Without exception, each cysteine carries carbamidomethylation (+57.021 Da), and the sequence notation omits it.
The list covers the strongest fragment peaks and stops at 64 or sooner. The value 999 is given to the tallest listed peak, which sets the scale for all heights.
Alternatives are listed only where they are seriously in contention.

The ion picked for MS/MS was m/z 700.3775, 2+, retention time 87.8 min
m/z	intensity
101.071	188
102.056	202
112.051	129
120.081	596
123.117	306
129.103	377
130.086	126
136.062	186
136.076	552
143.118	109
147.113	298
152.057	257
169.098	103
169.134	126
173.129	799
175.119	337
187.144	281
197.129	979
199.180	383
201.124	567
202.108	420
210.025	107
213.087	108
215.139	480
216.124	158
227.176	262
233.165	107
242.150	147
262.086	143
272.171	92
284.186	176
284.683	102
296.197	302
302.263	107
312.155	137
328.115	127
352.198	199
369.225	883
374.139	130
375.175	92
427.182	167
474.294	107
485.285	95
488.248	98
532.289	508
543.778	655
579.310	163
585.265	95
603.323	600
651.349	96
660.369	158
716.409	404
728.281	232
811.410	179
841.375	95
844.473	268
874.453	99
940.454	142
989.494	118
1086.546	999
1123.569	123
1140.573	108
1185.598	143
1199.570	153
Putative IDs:
#1 ITVPDDVWDLVK (0.99)
Chemical formula: C65H102N14O20 | Backbone bonds with an ion: 7 of 11 | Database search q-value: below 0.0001 | Taxon: Ectocarpus siliculosus | Observed mass: 1398.740 Da | Residues whose order the peaks leave open: I1-T2, D6-V7, D9-V11
Peak annotations:
101.071	188	unknown
102.056	202	unknown
112.051	129	unknown
120.081	596	unknown
123.117	306	unknown
129.103	377	y1-H2O
130.086	126	y1-NH3
136.062	186	unknown
136.076	552	unknown
143.118	109	unknown
147.113	298	y1
152.057	257	unknown
169.098	103	unknown
169.134	126	unknown
173.129	799	unknown
175.119	337	unknown
187.144	281	a2
197.129	979	b2-H2O
199.180	383	unknown
201.124	567	unknown
202.108	420	unknown
210.025	107	unknown
213.087	108	unknown
215.139	480	b2
216.124	158	unknown
227.176	262	unknown
233.165	107	unknown
242.150	147	unknown
262.086	143	unknown
272.171	92	unknown
284.186	176	unknown
284.683	102	unknown
296.197	302	b3-H2O
302.263	107	unknown
312.155	137	internal VPD
328.115	127	internal PDD
352.198	199	unknown
369.225	883	unknown
374.139	130	unknown
375.175	92	unknown
427.182	167	internal VPDD
474.294	107	y4
485.285	95	unknown
488.248	98	unknown
532.289	508	unknown
543.778	655	y9^2
579.310	163	unknown
585.265	95	unknown
603.323	600	unknown
651.349	96	unknown
660.369	158	y5
716.409	404	unknown
728.281	232	unknown
811.410	179	unknown
841.375	95	unknown
844.473	268	unknown
874.453	99	y7
940.454	142	unknown
989.494	118	y8
1086.546	999	y9
1123.569	123	unknown
1140.573	108	unknown
1185.598	143	y10
1199.570	153	unknown
Probably mixed in: ILESGPVDLESLQLAYPPR, 3+, precursor 699.71. Ions: y1 175.119, b2 227.176, y2 272.171, y3 369.225, y4 532.289, y5 603.323, y6 716.409, b11 1140.573

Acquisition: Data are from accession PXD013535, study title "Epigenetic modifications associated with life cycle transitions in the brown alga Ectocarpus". The sample derives from Ectocarpus siliculosus. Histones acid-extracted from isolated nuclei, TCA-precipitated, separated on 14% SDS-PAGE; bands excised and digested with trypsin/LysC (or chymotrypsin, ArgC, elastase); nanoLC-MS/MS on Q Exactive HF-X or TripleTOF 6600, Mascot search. Recorded for this sample: strain: Ec32; material: histones from isolated nuclei; extract: acid-extracted histones, SDS-PAGE gel band, protease digest. Enzyme used for proteolysis: trypsin. The fragmentation method was HCD, and the measurements were made on Q Exactive HF-X.